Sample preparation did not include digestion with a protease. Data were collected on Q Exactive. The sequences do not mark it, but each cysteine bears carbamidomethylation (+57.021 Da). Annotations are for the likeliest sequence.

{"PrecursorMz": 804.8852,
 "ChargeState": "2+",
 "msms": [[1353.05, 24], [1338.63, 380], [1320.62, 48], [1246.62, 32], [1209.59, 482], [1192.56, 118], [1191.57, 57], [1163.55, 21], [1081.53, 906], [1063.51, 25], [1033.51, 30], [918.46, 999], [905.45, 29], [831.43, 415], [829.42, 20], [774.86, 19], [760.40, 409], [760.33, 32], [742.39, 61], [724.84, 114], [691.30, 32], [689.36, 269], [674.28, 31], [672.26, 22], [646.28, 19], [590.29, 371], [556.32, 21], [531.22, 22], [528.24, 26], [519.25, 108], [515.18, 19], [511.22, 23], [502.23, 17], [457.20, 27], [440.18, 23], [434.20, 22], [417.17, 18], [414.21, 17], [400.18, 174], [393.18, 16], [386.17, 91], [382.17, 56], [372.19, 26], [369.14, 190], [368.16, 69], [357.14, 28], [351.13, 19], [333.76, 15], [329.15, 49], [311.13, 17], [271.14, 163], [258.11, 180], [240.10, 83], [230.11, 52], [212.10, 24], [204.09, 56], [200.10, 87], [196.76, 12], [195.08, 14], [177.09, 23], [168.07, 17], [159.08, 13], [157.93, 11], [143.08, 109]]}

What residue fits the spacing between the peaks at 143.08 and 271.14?
That is a gap of 128.06, so it matches glutamine (Q) (residue mass 128.06).

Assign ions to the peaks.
{"177.09": "y2 +SA", "519.25": "y5 +RGE", "590.29": "y6 +A", "689.36": "y7 +V", "760.40": "y8 +A", "831.43": "y9 +A", "918.46": "y10 +S", "1081.53": "y11 +Y", "1209.59": "y12 +Q", "1338.63": "y13 +E", "143.08": "b2 +AA", "271.14": "b3 +Q", "400.18": "b4 +E", "528.24": "b5 +Q", "691.30": "b6 +Y", "1246.62": "b12", "159.08": "y2-H2O", "502.23": "y5-NH3", "742.39": "y8-H2O", "372.19": "y8-NH3++", "1063.51": "y11-H2O", "1191.57": "y12-H2O", "1192.56": "y12-NH3", "1320.62": "y13-H2O", "724.84": "y14-H2O++", "382.17": "b4-H2O", "511.22": "b5-NH3", "674.28": "b6-NH3", "760.33": "b7-H2O", "200.10": "int. AQ", "212.10": "int. SAA-H2O", "230.11": "int. SAA", "240.10": "int. QE-H2O", "258.11": "int. QE", "311.13": "int. AQE-H2O", "329.15": "int. AQE", "368.16": "int. QEQ-H2O", "386.17": "int. QEQ", "393.18": "int. YSAA", "414.21": "int. ARGE", "457.20": "int. AQEQ"}

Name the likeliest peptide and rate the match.
  AAQEQYSAAVARGESA, probability 99%